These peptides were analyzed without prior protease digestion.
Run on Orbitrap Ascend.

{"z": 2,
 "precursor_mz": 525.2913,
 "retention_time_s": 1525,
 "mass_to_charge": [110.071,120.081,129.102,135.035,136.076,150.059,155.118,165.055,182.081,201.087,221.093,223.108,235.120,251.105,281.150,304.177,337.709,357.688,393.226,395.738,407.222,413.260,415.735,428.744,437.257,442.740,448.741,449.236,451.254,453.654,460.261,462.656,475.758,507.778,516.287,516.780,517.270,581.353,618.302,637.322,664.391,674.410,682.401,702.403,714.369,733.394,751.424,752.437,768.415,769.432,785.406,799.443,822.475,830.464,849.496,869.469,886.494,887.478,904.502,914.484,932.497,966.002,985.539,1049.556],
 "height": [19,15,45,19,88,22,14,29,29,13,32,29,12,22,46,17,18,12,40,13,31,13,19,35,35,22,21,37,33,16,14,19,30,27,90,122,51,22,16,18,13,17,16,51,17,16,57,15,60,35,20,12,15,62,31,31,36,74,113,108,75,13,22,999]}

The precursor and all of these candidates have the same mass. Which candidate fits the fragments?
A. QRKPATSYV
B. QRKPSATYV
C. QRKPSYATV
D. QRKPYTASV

QRKPATSYV, option A. Matched b and y fragment ions: 7 for A, 5 for B, 3 for C and 3 for D.

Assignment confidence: 99%
Annotated peaks:
ion	m/z
imm(Y)	136.076
y2	281.150
b3	413.260
precursor-H2O^2+	516.287
precursor-NH3^2+	516.780
b5	581.353
y6	637.322
b6-H2O	664.391
b6	682.401
b7-H2O	751.424
b7	769.432
a8	904.502
b8-H2O	914.484
b8	932.497